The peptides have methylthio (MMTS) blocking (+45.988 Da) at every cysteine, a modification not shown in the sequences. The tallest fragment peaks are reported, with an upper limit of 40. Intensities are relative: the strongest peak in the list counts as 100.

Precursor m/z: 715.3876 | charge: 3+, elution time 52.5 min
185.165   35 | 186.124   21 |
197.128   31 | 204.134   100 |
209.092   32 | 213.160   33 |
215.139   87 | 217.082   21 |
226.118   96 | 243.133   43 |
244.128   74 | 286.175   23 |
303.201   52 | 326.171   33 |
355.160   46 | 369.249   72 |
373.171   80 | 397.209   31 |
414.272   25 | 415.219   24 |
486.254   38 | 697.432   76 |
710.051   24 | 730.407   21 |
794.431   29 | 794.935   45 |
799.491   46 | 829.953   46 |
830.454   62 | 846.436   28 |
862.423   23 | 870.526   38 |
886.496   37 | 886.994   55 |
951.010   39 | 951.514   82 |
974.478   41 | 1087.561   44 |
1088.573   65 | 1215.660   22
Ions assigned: y2 +GK = 204.134, y3 +V = 303.201, y7 = 730.407, y9 +ED = 974.478, y10 +L = 1087.561, y11 +K = 1215.660, y15++ = 794.431, y16++ +A = 829.953, y17++ +I = 886.496, y18++ +E = 951.010, b2 +DK = 244.128, b3 +E = 373.171, b4 +I = 486.254, y2-H2O = 186.124, y3-NH3 = 286.175, b2-H2O = 226.118, b3-H2O = 355.160, int(LV-CO) = 185.165, int(LT-H2O) = 197.128, int(LV) = 213.160, int(LT) = 215.139, int(EI) = 243.133, int(LTAK) = 414.272, y15++ 13C = 794.935, y16++ 13C = 830.454, y17++ 13C = 886.994, y18++ 13C = 951.514
Putative peptide: DKEIASLTAKLEDEQGLVGK
Probability correct: 0.99
Next best: nothing close
Calculated monoisotopic mass: 2143.1372 Da; Mass error: +1.7 ppm; Protein match: Myosin heavy chain, muscle-like (LOC103520899, A0A3Q0JGS7); Position in protein: 44-63; Organism: Diaphorina citri; Neutral mass: 2143.141 Da

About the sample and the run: The sample is from Diaphorina citri. Enzyme: trypsin. MS used: Q Exactive.